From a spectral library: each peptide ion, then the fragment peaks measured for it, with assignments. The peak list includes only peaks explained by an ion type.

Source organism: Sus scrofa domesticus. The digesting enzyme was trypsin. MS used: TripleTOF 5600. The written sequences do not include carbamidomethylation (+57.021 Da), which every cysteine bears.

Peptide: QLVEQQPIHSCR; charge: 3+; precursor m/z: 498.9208
101.070   3 <a1> | 110.073   5 <Imm-H> | 224.139   6 <b2-H2O>
229.119   10 <int(VE)> | 240.099   9 <int(EQ-H2O)> | 242.147   5 <b2>
258.110   8 <int(EQ)> | 323.206   5 <b3-H2O> | 324.188   10 <b3-NH3>
385.190   13 <y6(2+)> | 422.180   27 <y3> | 440.213   7 <y7-H2O(2+)>
440.713   9 <y7-NH3(2+)> | 452.249   13 <b4-H2O> | 492.919   100 <p-H2O(3+)>
504.738   8 <y8-NH3(2+)> | 513.255   8 <y8(2+)> | 542.208   9 <y4-NH3>
559.241   49 <y4> | 569.263   3 <y9-NH3(2+)> | 577.774   35 <y9(2+)>
580.315   13 <b5-H2O> | 627.307   38 <y10(2+)> | 672.315   10 <y5>
708.369   23 <b6-H2O> | 769.372   78 <y6> | 880.403   4 <y7-NH3>
897.440   10 <y7> | 918.487   7 <b8-H2O> | 1025.483   4 <y8>
1136.527   17 <y9-H2O>
ID confidence: 99%

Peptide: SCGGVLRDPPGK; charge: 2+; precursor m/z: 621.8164
130.085   2 <y1-NH3> | 204.132   2 <y2> | 248.069   4 <b2>
301.187   11 <y3> | 344.106   2 <b4-H2O> | 362.107   2 <b4>
385.222   1 <int(LRD)> | 398.239   68 <y4> | 613.307   2 <p-NH3(2+)>
669.357   5 <y6> | 730.381   4 <b7> | 782.449   10 <y7>
845.395   100 <b8> | 881.521   4 <y8> | 938.534   5 <y9>
942.450   4 <b9> | 995.572   22 <y10> | 1096.522   3 <b11>
ID confidence: 99%